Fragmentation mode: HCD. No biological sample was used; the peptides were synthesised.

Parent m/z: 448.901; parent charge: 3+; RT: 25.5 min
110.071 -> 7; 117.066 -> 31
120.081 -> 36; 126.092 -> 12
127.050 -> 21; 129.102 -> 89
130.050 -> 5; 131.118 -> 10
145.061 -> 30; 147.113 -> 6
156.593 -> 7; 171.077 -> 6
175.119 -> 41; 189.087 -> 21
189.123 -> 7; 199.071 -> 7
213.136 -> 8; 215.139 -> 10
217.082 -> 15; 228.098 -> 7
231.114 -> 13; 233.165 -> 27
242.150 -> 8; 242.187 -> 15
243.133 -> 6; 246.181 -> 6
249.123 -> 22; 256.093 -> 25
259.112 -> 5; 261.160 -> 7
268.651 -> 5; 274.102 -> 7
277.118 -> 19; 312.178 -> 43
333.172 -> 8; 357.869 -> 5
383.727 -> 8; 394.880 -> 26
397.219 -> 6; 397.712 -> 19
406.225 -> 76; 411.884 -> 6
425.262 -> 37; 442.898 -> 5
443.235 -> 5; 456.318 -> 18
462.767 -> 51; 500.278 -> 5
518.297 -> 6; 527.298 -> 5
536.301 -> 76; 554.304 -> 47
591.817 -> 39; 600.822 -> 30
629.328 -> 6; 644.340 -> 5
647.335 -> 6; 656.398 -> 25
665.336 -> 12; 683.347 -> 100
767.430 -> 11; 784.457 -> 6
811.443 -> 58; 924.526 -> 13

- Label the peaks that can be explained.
  y1: 175.12
y2: 312.18
y2^2: 156.59
y3: 425.26
y3^2: 213.14
y4: 554.30
y5: 683.35
y6: 811.44
y6^2: 406.23
y7: 924.53
y7^2: 462.77
y8^2: 536.30
y8^3: 357.87
y9^2: 600.82
y10^2: 644.34
b2: 145.06
b3: 274.10
y4-H2O^2: 268.65
y5-H2O: 665.34
y5-H2O^2: 333.17
y6-H2O^2: 397.22
y6-NH3^2: 397.71
y8-H2O^2: 527.30
y9-H2O^2: 591.82
b2-H2O: 127.05
b3-H2O: 256.09
a2: 117.07
precursor-H2O^3: 442.90
SE-CO internal: 189.09
SE-H2O internal: 199.07
EL-CO internal: 215.14
SE internal: 217.08
FL-CO internal: 233.17
LK internal: 242.19
EL internal: 243.13
EF-CO internal: 249.12
FL internal: 261.16
EF internal: 277.12
EFLK internal: 518.30
H immonium: 110.07
F immonium: 120.08
precursor-H2O^3 13C: 443.24

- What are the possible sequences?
  GSEFLKEELHR
P(correct): 0.99
Close rivals: none in contention